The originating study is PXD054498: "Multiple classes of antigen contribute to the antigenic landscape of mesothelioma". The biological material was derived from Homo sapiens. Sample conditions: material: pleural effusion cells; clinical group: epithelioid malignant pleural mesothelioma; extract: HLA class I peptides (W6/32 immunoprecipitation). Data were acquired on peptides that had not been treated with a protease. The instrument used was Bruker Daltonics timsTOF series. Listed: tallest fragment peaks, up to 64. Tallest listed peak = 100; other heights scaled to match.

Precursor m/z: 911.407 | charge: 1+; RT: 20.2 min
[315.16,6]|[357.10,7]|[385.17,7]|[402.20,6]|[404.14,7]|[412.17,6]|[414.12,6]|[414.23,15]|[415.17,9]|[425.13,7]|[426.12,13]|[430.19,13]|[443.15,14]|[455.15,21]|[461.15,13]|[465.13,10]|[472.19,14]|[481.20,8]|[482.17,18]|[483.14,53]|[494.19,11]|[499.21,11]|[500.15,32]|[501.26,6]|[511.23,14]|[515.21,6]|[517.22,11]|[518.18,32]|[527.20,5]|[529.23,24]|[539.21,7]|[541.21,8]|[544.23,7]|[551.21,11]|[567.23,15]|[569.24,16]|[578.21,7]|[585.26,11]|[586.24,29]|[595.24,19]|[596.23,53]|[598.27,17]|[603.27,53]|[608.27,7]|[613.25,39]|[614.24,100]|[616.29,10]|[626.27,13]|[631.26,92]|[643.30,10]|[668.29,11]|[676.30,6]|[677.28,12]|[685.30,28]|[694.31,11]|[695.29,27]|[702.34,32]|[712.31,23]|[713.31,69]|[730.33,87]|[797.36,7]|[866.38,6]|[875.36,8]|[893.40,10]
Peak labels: 797.36 y8; 461.15 b5; 518.18 b6 +G; 631.26 b7 +L; 730.33 b8 +V; 357.10 b4-NH3; 443.15 b5-H2O; 613.25 b7-H2O; 614.24 b7-NH3; 713.31 b8-NH3; 603.27 a7; 702.34 a8; 893.40 precursor-H2O; 315.16 int. GSGL
Ranking:
1. NSDGSGLVY (99%)
Modified residues: none; Formula: C38H58N10O16; Theoretical neutral mass: 910.4032 Da; Intensity explained: 44%; Bond coverage: 5 of 8; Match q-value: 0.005; Measured neutral mass: 910.400 Da; Residues the ladder does not order: S2-S5